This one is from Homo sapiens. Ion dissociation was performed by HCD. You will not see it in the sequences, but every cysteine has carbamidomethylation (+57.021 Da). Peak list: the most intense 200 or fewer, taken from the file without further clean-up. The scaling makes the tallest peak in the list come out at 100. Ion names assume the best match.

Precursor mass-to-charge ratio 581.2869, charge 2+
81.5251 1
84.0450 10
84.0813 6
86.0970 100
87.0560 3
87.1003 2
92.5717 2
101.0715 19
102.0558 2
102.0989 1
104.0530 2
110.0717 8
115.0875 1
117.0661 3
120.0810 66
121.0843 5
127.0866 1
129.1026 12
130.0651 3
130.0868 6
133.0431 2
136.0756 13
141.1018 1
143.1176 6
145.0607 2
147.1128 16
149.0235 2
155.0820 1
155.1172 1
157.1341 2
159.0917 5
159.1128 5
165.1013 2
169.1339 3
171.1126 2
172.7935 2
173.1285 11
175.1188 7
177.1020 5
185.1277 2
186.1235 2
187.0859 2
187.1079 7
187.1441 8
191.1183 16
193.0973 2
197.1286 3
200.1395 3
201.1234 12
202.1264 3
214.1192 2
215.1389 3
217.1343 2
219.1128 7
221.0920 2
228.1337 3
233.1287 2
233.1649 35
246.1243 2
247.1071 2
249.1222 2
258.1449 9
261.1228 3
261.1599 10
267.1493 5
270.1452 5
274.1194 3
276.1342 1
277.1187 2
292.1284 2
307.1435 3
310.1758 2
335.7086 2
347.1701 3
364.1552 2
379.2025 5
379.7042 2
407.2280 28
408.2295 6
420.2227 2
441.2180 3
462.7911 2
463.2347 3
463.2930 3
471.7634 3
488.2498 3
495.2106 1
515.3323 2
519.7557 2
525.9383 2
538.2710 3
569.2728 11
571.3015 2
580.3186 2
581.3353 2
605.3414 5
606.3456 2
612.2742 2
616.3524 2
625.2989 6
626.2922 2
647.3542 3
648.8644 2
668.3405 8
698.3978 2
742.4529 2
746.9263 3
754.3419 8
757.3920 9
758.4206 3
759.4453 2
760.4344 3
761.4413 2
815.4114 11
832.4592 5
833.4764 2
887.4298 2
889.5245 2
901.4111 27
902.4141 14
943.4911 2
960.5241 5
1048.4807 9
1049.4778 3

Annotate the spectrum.
147.1128: y1 +K, 310.1758: y2 +Y, 407.2280: y3 +P, 538.2710: y4 +M, 625.2989: y5 +S, 754.3419: y6 +E, 901.4111: y7 +F, 1048.4807: y8 +F, 261.1599: b2 +IF, 129.1026: y1-H2O, 130.0868: y1-NH3, 261.1228: y4-NH3^2+, 233.1649: a2, 249.1222: internal-FE-CO, 277.1187: internal-FE, 84.0450: imm. E-H2O, 84.0813: imm. K-NH3, 86.0970: imm. L/I, 102.0558: imm. E, 104.0530: imm. M, 120.0810: imm. F, 136.0756: imm. Y, 87.1003: imm. L/I isotope, 121.0843: imm. F isotope, 408.2295: y3 isotope, 902.4141: y7 isotope, 1049.4778: y8 isotope

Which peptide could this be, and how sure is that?
IFFESMPYK (prob. 0.99)

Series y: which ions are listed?
y1, y2, y3, y4, y5, y6, y7 and y8.

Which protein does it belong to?
Serine hydroxymethyltransferase, cytosolic (SHMT1, P34896), residues 165 to 173; the same sequence is also encoded elsewhere (other genes: 1).